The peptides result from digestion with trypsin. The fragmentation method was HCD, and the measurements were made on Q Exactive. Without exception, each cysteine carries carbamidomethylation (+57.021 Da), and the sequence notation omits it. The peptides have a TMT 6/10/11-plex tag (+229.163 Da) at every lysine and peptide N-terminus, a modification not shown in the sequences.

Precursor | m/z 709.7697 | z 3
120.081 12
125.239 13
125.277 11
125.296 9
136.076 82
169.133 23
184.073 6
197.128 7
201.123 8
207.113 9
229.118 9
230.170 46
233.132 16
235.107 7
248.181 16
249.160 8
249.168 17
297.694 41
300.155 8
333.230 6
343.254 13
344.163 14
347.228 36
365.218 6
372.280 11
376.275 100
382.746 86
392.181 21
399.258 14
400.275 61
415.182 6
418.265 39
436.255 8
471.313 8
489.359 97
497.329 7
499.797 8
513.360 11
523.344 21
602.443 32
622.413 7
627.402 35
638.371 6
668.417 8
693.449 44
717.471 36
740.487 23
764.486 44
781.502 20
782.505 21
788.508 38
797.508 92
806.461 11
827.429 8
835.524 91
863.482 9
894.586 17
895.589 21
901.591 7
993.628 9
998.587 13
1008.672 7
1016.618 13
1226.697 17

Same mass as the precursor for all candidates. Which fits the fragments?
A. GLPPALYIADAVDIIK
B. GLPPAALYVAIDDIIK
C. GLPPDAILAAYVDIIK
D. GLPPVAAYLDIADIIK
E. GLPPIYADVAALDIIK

D
Matched b and y ions by option: 6 for A, 7 for B, 6 for C, 14 for D and 8 for E.

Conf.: 90%
Explained peaks: Imm-Y 136.076 | int(PV-28) 169.133 | int(PV) 197.128 | int(LD-28) 201.123 | int(AY-28) 207.113 | int(LD) 229.118 | whole tag 230.170 | int(AY) 235.107 | int(DIA) 300.155 | int(PPVA) 365.218 | a2 372.280 | y1 376.275 | int(YLD) 392.181 | b2 400.275 | int(DIAD) 415.182 | int(PPVAA) 436.255 | y2 489.359 | b3 497.329 | y3 602.443 | y9-17^2 638.371 | b5 693.449 | y4 717.471 | b6 764.486 | y5 788.508 | b7 835.524 | y6 901.591 | b8 998.587 | y7 1016.618 | b10 1226.697